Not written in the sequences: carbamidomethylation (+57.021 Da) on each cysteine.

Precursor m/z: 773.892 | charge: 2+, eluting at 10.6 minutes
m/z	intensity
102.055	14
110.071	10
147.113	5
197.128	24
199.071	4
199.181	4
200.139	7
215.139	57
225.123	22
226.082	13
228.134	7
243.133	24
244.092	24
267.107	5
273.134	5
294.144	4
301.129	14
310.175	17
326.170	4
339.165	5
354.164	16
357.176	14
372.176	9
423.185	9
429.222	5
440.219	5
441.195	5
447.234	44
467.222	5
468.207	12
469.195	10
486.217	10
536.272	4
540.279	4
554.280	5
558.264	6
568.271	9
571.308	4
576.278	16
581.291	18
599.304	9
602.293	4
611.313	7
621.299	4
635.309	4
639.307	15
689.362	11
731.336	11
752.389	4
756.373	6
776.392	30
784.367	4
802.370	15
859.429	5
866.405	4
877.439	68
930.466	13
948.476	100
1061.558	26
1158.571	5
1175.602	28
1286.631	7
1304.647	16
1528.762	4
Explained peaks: 147.113 (y_1 +K), 310.175 (y_2 +Y), 447.234 (y_3 +H), 576.278 (y_4 +E), 689.362 (y_5 +L), 776.392 (y_6 +S), 877.439 (y_7 +T), 948.476 (y_8 +A), 1061.558 (y_9 +L), 1175.602 (y_10 +N), 1304.647 (y_11 +E), 243.133 (b_2 +EL), 372.176 (b_3 +E), 486.217 (b_4 +N), 599.304 (b_5 +L), 429.222 (y_3-H2O), 558.264 (y_4-H2O), 859.429 (y_7-H2O), 930.466 (y_8-H2O), 1158.571 (y_10-NH3), 1286.631 (y_11-H2O), 225.123 (b_2-H2O), 354.164 (b_3-H2O), 468.207 (b_4-H2O), 469.195 (b_4-NH3), 581.291 (b_5-H2O), 102.055 (a_1), 215.139 (a_2), 571.308 (a_5), 200.139 (NL-CO internal), 226.082 (EN-H2O internal), 228.134 (NL internal), 244.092 (EN internal), 267.107 (EH internal), 273.134 (HY-CO internal), 301.129 (HY internal), 339.165 (LEN-H2O internal), 357.176 (LEN internal), 467.222 (SLEH internal), 110.071 (imm(H))
Top candidate: ELENLATSLEHYK - 99%
PTMs: none | Monoisotopic mass: 1545.7675 Da | Share of listed intensity explained: 82% | Bond coverage: 11 of 12 | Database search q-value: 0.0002 | Measured neutral mass: 1545.769 Da

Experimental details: Peptides were generated by digestion with trypsin. The instrument in this experiment was Orbitrap Fusion Lumos.